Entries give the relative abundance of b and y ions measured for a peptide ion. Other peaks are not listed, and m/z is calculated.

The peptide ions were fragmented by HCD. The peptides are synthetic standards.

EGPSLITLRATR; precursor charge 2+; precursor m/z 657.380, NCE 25
592.859 (100) y11(2+)
175.119 (12) y1
1139.642 (7) b11
347.204 (4) y3
484.240 (3) b5
564.348 (3) y10(2+)
967.557 (2) b9
717.437 (2) y6
830.521 (2) y7
597.324 (2) b6
1030.637 (2) y9
472.306 (2) y8(2+)
503.305 (1) y4
187.071 (1) b2

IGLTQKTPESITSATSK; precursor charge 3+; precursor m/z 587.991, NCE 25
824.941 (100) y16(2+)
739.888 (83) y14(2+)
594.309 (72) y6
510.764 (50) y10(2+)
171.113 (35) b2
794.425 (35) y8
742.446 (21) b7
493.262 (20) y5
689.365 (19) y13(2+)
1020.521 (19) y10
484.774 (15) b9(2+)
625.335 (15) y12(2+)
528.290 (14) b10(2+)
284.197 (10) b3
1121.568 (10) y11
561.288 (9) y11(2+)
1055.573 (7) b10
147.113 (6) y1
385.245 (6) b4
968.541 (6) b9
923.468 (5) y9
371.727 (5) b7(2+)
297.658 (5) y6(2+)
354.200 (5) y7(2+)
234.145 (4) y2
635.356 (4) b12(2+)
335.193 (4) y3
584.832 (4) b11(2+)
397.716 (3) y8(2+)

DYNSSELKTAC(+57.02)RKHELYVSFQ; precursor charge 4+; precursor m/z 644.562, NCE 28
147.076 (100) y1
761.367 (18) b19(3+)
766.383 (17) y19(3+)
294.145 (15) y2
279.098 (13) b2
1141.547 (8) b19(2+)
810.390 (7) b20(3+)
732.357 (6) b18(3+)
393.140 (5) b3
728.369 (5) y18(3+)
777.372 (4) b13(2+)
670.347 (3) y16(3+)
1048.497 (3) b17(2+)
1048.533 (3) y17(2+)
769.383 (2) y12(2+)
381.177 (2) y3
699.334 (2) b17(3+)
699.358 (2) y17(3+)